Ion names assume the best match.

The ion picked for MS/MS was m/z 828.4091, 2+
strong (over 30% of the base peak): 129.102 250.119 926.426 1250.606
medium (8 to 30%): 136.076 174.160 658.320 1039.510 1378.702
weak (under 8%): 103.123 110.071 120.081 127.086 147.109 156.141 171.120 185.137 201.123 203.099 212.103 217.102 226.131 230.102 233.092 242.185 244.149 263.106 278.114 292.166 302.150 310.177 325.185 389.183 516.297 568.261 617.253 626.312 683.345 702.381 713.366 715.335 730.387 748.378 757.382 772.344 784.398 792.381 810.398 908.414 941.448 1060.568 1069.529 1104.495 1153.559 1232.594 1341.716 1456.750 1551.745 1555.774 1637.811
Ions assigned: 310.18 [y2]; 568.26 [y4]; 715.34 [y5]; 772.34 [y6]; 926.43 [y8]; 1039.51 [y9]; 1153.56 [y10]; 1250.61 [y11]; 1378.70 [y12]; 278.11 [b2]; 730.39 [b6]; 129.10 [y1-H2O]; 292.17 [y2-H2O]; 908.41 [y8-H2O]; 1232.59 [y11-H2O]; 389.18 [b3-NH3]; 713.37 [b6-NH3]; 250.12 [a2]; 212.10 [int PN]; 325.19 [int PNL]; 617.25 [int PGGFEE]; 120.08 [imm. F]; 136.08 [imm. Y]
Rank 1: NYKPNLPGGFEEYK (prob. 99%)
Calculated monoisotopic mass: 1654.7991 Da | Share of listed intensity explained: 71% | Observed mass: 1654.804 Da

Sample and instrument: The digest was prepared with trypsin.